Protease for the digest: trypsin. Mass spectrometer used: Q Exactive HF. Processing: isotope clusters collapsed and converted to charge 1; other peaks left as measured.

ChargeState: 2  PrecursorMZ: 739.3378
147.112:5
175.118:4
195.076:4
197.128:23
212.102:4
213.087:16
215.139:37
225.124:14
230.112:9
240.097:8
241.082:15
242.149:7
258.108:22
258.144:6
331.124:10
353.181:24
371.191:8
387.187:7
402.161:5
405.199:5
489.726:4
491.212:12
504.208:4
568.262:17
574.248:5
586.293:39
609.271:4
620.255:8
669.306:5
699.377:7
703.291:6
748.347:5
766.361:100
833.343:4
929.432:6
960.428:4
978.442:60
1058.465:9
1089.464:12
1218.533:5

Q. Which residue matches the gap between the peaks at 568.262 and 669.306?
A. The gap equals 101.044 and corresponds to threonine (T), which has a residue mass of 101.048.

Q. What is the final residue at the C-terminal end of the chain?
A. Residue: lysine (K).

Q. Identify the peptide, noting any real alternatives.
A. EIQEPDPTYEEK
Assignment confidence: 95%

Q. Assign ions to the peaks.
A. 766.361 y6; 978.442 y8; 215.139 a2; 353.181 b3-18; 258.108 QE internal; 568.262 y4; 213.087 PD internal; 225.124 b2-18; 1089.464 y9-18; 491.212 PTYE internal; 230.112 QE-28 internal; 240.097 QE-18 internal; 620.255 PTYEE internal; 371.191 b3; 242.149 IQ internal; 387.187 y3-18; 258.144 y2-18; 703.291 PDPTYE internal; 405.199 y3; 574.248 PDPTY internal; 669.306 y5; 748.347 y6-18; 147.112 y1; 1218.533 y10-17; 960.428 y8-18; 609.271 y10-18^2+; 489.726 y8^2+